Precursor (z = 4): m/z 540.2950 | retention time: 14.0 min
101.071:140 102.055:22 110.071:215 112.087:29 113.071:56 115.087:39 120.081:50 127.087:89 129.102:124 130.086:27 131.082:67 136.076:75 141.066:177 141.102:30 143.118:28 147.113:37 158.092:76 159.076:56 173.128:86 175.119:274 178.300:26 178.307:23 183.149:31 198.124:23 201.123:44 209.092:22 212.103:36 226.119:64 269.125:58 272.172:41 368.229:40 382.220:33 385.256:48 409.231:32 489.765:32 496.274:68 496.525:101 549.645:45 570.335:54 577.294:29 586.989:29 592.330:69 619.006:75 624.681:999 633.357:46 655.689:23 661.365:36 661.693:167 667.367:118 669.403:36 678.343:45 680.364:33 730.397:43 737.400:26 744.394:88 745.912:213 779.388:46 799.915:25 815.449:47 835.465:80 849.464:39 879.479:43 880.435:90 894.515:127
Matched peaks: 175.119 = y1 +R, 385.256 = y3 +PI, 570.335 = y5 +GQ, 669.403 = y6 +V, 894.515 = y8 +PQ, 633.357 = y11++ +SQR, 745.912 = y13++ +PQ, 549.645 = y14+++ +R, 592.330 = y15+++ +Q, 624.681 = y16+++ +P, 667.367 = y17+++ +Q, 159.076 = b2 +GT, 158.092 = y1-NH3, 368.229 = y3-NH3, 737.400 = y13-NH3++, 815.449 = y14-NH3++, 879.479 = y15-NH3++, 141.066 = b2-H2O, 269.125 = b3-H2O, 131.082 = a2, 198.124 = internal-QP-CO, 226.119 = internal-QP, 382.220 = internal-PQR, 101.071 = Imm-Q, 112.087 = Imm-R-NH3
Suggested sequence: GTQPQRPQSQRPQVGQPIR
Reliability: near certain, 99%
Monoisotopic mass: 2157.1515 Da | Error: -0.3 ppm | Taxon: Scylla paramamosain | Neutral mass: 2157.151 Da | Stretches of unproven order: G1-T2, P7-Q8, S9-R11, P12-Q13, G15-Q16, P17-I18

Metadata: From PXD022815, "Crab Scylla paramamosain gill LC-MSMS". The sample derives from Scylla paramamosain. Digested with trypsin. Spectra were recorded on Orbitrap Fusion Lumos using HCD fragmentation.